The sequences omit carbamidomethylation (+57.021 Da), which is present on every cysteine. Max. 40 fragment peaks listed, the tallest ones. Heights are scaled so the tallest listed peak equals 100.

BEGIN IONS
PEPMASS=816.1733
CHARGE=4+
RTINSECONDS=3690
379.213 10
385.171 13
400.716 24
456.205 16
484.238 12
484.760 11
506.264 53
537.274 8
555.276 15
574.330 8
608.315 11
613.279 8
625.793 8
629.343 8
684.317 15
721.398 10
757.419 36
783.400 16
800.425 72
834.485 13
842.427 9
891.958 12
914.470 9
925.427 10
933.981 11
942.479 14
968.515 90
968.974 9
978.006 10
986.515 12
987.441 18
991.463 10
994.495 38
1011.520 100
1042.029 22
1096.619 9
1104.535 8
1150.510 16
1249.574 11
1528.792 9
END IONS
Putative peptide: APSAEVEMTAYVILAHVTAQPAPNPEDLK(+43.01)R
Reliability: highly likely, 90%
Other contenders: none
PTMs: carbamylation on K29 | Formula: C143H229N39O46S | Calculated mass: 3260.6500 Da | Cleavages seen: 15 of 29 | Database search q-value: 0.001 | Protein's organism: Bos taurus
Peaks accounted for: 574.330 [y4]; 800.425 [y6]; 400.716 [y6++]; 914.470 [y7]; 1011.520 [y8]; 506.264 [y8++]; 456.205 [b5]; 555.276 [b6]; 684.317 [b7]; 987.441 [b10]; 1150.510 [b11]; 1249.574 [b12]; 842.427 [b16++]; 891.958 [b17++]; 942.479 [b18++]; 978.006 [b19++]; 1042.029 [b20++]; 783.400 [y6-NH3]; 994.495 [y8-NH3]; 385.171 [internal PSAE]; 484.238 [internal PSAEV]; 613.279 [internal PSAEVE]

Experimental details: Material from Canis lupus lupus was analysed. Conditions of this sample: material: periodontal ligament stem cells. The protease used was trypsin. Instrument | Q Exactive.